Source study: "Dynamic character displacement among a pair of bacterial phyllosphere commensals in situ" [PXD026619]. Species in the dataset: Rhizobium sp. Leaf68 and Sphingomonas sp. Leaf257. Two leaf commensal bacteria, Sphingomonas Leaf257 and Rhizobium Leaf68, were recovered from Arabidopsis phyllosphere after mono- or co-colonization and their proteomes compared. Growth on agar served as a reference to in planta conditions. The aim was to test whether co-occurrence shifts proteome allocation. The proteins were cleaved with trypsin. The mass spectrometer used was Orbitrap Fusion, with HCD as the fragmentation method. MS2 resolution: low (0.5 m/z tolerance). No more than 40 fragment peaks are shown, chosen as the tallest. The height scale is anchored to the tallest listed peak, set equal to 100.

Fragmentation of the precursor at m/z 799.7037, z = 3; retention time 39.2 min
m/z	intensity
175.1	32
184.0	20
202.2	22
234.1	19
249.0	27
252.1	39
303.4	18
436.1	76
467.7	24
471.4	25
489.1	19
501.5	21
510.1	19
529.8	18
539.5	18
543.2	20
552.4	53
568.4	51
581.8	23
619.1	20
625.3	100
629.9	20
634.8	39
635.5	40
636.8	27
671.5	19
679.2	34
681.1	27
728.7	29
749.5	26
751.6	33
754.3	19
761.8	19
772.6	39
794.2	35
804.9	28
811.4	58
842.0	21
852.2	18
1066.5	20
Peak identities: {"175.1": "y1 +R", "471.4": "y4 +PAQ", "568.4": "y5 +P", "625.3": "y6 +G", "754.3": "y7 +E", "811.4": "y8 +G", "1066.5": "b9", "671.5": "b11^2 +M[+15.9949]Q", "728.7": "b12^2 +N"}
Peptide candidates:
#1 IYQRPFGGM[+15.9949]M[+15.9949]QNMGEGPPAQR, 0.75
#2 IYQRPFGGM[+15.9949]MQNM[+15.9949]GEGPPAQR, 0.20
Measured neutral mass: 2396.089 Da